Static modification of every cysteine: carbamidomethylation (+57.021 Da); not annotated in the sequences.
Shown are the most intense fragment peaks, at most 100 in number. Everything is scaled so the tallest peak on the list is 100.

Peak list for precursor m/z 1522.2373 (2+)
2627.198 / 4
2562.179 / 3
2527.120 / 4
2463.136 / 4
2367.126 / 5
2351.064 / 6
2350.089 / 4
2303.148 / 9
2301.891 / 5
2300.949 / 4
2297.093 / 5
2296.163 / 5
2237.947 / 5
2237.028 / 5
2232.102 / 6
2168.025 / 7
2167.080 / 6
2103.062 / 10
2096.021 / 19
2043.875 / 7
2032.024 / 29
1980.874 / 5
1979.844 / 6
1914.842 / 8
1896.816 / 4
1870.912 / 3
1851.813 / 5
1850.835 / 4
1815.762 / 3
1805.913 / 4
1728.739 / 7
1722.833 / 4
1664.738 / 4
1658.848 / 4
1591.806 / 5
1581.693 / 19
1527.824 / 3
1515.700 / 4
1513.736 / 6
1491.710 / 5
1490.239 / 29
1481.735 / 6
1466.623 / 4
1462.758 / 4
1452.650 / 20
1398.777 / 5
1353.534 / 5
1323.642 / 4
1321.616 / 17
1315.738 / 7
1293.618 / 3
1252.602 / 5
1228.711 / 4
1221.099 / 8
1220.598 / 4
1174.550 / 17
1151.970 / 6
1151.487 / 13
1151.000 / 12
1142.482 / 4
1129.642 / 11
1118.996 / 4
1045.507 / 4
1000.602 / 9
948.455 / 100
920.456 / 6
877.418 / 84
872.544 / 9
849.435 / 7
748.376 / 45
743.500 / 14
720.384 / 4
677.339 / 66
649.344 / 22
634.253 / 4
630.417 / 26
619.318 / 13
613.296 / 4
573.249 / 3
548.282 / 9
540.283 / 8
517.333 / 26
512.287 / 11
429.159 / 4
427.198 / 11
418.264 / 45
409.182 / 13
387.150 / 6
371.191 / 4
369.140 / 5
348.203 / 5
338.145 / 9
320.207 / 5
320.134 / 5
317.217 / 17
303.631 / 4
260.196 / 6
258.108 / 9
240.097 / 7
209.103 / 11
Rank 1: [-17.0265]-QFAPIHAEAPEFMEM[+15.9949]SVEQEILVTGIK (prob. 98%)
Modified residues: cyclisation to pyroglutamate on the N-terminus and oxidation on M15
Molecular formula: C137H211N31O43S2
Calculated monoisotopic mass: 3042.4718 Da
Precursor error: -3.9 ppm
Cleavages seen: 22 of 26
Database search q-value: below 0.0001
Source protein: ATP synthase F(1) complex subunit beta, mitochondrial (ATP5F1B, P06576)
Measured neutral mass: 3042.460 Da
Ions assigned:
mz,ion
209.10,int(HA)
240.10,int(EQ-H2O)
258.11,int(EQ)
260.20,y2
317.22,y3
320.13,int(HAE-H2O)
338.15,int(HAE)
348.20,int(PIH)
369.14,int(EQE-H2O)
371.19,int(QEI)
387.15,int(EQE)
409.18,b4-H2O
418.26,y4
427.20,b4
512.29,a5
517.33,y5
540.28,b5
548.28,int(PIHAE)
619.32,int(PIHAEA)
630.42,y6
634.25,int(PEFME)
649.34,a6
677.34,b6
720.38,a7
743.50,y7
748.38,b7
872.54,y8
877.42,b8
920.46,a9
948.46,b9
1000.60,y9
1045.51,b10
1129.64,y10
1142.48,b20-NH3^2
1151.00,b20^2
1174.55,b11
1220.60,y22-CH4SO^2
1221.10,y22-CH4SO^2 iso1
1228.71,y11
1252.60,y22^2
1293.62,a12
1315.74,y12
1321.62,b12
1398.78,y13-CH4SO
1452.65,b13
1490.24,prec-CH4SO^2
1513.74,prec-NH3^2
1527.82,y14-CH4SO
1581.69,b14
1591.81,y14
1664.74,b15-CH4SO
1728.74,b15
1815.76,b16
1850.84,b17-CH4SO
1896.82,b17-H2O
1914.84,b17
2032.02,y18-CH4SO
2043.88,b18
2096.02,y18
2103.06,y19-CH4SO
2167.08,y19
2232.10,y20-CH4SO
2303.15,y21-CH4SO
2350.09,y21-NH3
2367.13,y21
2463.14,b22-CH4SO
2527.12,b22

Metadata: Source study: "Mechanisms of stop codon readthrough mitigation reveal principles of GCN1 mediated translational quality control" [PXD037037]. Species listed for the study: Caenorhabditis elegans and Homo sapiens. The protease used was trypsin. Fragmentation: HCD; instrument: Q Exactive HF.